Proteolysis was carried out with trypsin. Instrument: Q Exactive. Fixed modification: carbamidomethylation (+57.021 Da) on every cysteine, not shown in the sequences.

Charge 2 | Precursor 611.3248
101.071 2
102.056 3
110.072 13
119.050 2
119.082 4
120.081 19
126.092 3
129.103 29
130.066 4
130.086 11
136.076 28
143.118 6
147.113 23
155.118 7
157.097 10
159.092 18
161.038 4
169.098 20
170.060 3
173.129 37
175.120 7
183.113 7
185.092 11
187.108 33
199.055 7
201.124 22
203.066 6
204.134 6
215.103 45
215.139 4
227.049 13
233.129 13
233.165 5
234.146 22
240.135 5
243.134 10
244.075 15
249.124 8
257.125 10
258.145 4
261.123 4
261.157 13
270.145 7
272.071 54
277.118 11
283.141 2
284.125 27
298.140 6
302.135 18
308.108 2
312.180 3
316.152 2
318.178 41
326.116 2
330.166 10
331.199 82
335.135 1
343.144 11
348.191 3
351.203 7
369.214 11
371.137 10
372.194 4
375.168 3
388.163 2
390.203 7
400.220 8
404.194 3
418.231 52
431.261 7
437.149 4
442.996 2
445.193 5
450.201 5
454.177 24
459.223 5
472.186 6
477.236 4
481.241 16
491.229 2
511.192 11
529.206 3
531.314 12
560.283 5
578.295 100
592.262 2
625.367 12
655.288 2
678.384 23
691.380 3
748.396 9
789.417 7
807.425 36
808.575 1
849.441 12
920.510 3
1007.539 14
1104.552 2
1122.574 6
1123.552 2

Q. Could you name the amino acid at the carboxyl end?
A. K (lysine).

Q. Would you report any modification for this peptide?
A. No modification to report.

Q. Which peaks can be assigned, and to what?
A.
y1 +K 147.11
y2 +S 234.15
y3 +P 331.20
y4 +S 418.23
y5 +L 531.31
y6 +F 678.38
y7 +E 807.43
y8 +I 920.51
y9 +S 1007.54
y10 +D 1122.57
b2 +VD 215.10
b3 +S 302.14
y1-H2O 129.10
y1-NH3 130.09
y4-H2O 400.22
y7-H2O 789.42
y10-H2O 1104.55
b3-H2O 284.13
a2 187.11
internal-DSI-H2O 298.14
internal-DSI 316.15
internal-SIE 330.17
internal-FLS 348.19
internal-IEF-H2O 372.19
internal-IEF 390.20
internal-DSIE 445.19
internal-SIEF 477.24
immonium E 102.06
immonium F 120.08

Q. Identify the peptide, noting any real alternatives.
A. VDSIEFLSPSK
Certainty: firm
Other candidates: nothing close

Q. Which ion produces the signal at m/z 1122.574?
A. m/z 1122.574 corresponds to y10, i.e. the last 10 residues (DSIEFLSPSK), charge 1+.